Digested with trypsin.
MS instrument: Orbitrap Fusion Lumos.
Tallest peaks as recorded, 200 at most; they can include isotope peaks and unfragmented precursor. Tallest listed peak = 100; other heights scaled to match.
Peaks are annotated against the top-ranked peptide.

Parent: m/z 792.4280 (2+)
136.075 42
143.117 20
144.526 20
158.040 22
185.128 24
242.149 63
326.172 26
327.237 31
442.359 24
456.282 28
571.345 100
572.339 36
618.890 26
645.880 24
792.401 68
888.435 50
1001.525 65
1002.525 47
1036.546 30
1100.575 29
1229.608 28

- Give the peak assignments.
  - 571.345: y5
- 888.435: y8
- 1001.525: y9
- 1100.575: y10
- 1229.608: y11
- 185.128: b2
- 242.149: b3
- 456.282: y4-H2O
- 326.172: int PDL
- 1002.525: y9 isotope

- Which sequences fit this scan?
  - LAGLEVLSDDPDLVK (99%)